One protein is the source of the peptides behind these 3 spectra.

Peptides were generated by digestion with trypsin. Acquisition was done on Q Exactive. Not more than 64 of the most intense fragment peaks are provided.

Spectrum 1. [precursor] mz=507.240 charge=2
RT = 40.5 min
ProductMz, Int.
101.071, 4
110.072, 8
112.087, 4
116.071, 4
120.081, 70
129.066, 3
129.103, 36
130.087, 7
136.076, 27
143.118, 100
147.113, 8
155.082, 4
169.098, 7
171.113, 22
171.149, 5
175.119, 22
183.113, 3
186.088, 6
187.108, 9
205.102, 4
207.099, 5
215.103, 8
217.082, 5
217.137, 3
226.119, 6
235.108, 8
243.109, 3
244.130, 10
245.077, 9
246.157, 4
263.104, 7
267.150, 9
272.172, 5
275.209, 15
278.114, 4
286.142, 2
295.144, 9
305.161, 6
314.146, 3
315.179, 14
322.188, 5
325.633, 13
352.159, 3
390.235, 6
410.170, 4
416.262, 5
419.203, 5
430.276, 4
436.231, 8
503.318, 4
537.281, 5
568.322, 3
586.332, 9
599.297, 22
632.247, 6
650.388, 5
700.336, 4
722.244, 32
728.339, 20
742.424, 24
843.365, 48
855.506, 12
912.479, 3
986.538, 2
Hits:
  GIDEYNFR | near certain
Matched peaks: 143.118 -> a2, 120.081 -> imm(F), 843.365 -> y6, 136.076 -> imm(Y), 171.113 -> b2, 175.119 -> y1, 599.297 -> y4, 728.339 -> y5, 245.077 -> internal-DE, 436.231 -> y3, 305.161 -> y2-17, 322.188 -> y2, 217.082 -> internal-DE-28, 419.203 -> y3-17, 278.114 -> internal-YN, 112.087 -> imm(R-17), 286.142 -> b3

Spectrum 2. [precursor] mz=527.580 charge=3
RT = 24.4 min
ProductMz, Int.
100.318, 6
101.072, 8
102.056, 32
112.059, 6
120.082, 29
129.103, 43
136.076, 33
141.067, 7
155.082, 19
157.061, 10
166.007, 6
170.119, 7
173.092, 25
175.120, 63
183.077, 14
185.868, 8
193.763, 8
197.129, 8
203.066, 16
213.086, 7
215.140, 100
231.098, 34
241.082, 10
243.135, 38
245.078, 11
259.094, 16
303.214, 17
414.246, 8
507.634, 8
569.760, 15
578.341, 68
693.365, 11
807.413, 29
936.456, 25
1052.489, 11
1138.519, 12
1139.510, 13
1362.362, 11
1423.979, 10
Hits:
  IEEASDENDFQKR | near certain
Matched peaks: 215.140 -> a2, 578.341 -> y4, 175.120 -> y1, 243.135 -> b2, 231.098 -> internal-EE-28, 102.056 -> imm(E), 120.082 -> imm(F), 807.413 -> y6, 936.456 -> y7, 303.214 -> y2, 203.066 -> internal-SD, 259.094 -> internal-EE, 569.760 -> y9^2, 1138.519 -> y9, 693.365 -> y5, 245.078 -> internal-DE, 241.082 -> internal-EE-18, 101.072 -> imm(Q), 414.246 -> y3-17

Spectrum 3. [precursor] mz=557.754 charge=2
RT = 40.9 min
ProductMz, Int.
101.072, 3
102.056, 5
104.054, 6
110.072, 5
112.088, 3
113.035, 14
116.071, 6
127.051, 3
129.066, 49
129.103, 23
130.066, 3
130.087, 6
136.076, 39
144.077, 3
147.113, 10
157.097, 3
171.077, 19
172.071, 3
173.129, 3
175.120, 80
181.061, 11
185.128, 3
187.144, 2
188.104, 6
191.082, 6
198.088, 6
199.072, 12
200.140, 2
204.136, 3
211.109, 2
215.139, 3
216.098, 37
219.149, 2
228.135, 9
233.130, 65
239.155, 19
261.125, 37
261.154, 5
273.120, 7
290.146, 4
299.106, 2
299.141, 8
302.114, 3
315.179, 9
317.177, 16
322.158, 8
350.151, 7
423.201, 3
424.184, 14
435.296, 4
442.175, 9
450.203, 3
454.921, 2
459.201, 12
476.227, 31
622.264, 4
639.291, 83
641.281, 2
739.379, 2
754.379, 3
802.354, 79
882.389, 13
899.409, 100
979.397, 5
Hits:
  TNPYYWDR | near certain
Matched peaks: 899.409 -> y6, 639.291 -> y4, 175.120 -> y1, 802.354 -> y5, 233.130 -> internal-PY-28, 136.076 -> imm(Y), 261.125 -> internal-PY, 216.098 -> b2, 476.227 -> y3, 199.072 -> b2-17, 459.201 -> y3-17, 322.158 -> internal-YW-28, 273.120 -> y2-17, 350.151 -> internal-YW, 188.104 -> a2, 198.088 -> b2-18, 622.264 -> y4-17, 290.146 -> y2, 112.088 -> imm(R-17), 450.203 -> y6^2, 302.114 -> internal-WD

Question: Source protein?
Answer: ABC transporter, substrate-binding protein, family 5 (FUT82_03570, A0A0B7GVL9, Treponema phagedenis).

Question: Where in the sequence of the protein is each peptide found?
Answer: TNPYYWDR (239-246), GIDEYNFR (353-360), IEEASDENDFQKR (467-479).

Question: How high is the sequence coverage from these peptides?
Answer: Covered: 29 of 555 residues = 5%.